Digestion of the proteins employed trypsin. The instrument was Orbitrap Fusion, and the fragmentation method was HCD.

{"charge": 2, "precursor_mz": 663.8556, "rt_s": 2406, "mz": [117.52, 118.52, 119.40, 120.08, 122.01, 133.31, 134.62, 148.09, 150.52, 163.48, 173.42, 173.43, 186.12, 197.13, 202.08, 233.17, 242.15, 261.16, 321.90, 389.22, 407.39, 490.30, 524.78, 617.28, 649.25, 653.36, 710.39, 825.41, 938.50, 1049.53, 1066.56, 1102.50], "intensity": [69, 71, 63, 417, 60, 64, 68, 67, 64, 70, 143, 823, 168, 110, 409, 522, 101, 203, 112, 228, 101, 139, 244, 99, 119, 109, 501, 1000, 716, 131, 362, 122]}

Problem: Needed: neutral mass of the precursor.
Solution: Computed: 1325.697 Da. Method: (m/z − 1.00728) × 2.

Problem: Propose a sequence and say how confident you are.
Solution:
1. FLQIN(+0.98)GYTITR	0.99

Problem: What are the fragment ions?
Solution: 120.08 [imm(F)], 233.17 [a2], 242.15 [internal LQ], 261.16 [b2], 389.22 [b3], 490.30 [y4], 524.78 [y9-H2O++], 653.36 [y5], 710.39 [y6], 825.41 [y7], 938.50 [y8], 1049.53 [y9-NH3], 1066.56 [y9]

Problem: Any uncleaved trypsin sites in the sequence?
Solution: No missed sites.

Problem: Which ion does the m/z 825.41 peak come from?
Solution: m/z 825.41 corresponds to y7, i.e. the last 7 residues (NGYTITR), charge 1+.

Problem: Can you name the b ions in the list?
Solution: b2 and b3.

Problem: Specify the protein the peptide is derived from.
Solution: Ryanodine receptor 3 isoform X1 (LOC106608253, A0ABM3F158, Salmo salar), residues 2796 to 2806.